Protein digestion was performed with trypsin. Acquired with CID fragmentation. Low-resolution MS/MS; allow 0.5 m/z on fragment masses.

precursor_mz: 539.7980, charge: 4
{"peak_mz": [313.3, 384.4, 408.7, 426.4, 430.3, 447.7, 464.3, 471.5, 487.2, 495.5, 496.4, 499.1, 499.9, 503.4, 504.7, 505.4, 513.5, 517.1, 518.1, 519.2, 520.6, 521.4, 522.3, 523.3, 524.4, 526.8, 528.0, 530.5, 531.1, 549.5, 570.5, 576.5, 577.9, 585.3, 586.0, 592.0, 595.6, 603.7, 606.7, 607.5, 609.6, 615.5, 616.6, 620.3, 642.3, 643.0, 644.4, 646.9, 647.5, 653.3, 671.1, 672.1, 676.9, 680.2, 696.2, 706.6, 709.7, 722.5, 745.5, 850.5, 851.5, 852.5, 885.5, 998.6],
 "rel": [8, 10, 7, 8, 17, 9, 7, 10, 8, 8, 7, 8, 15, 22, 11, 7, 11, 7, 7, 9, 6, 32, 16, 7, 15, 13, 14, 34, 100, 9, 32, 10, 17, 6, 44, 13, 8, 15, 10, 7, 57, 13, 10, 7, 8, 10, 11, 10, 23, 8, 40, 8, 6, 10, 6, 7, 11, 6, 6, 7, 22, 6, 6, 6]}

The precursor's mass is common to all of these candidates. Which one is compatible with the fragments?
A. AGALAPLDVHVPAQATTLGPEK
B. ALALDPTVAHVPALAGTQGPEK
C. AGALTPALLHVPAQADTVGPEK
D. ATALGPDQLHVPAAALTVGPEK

A: AGALAPLDVHVPAQATTLGPEK. Ion types: b and y; matched: 16 for A, 4 for B, 12 for C and 5 for D.

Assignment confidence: 99%
Peaks accounted for: 430.3 = y4; 644.4 = y6 +TL; 745.5 = y7 +T; 606.7 = y12++; 592.0 = y17+++; 615.5 = y18+++ +A; 313.3 = b4; 384.4 = b5 +A; 671.1 = b14++; 706.6 = b15++ +A; 998.6 = y10-NH3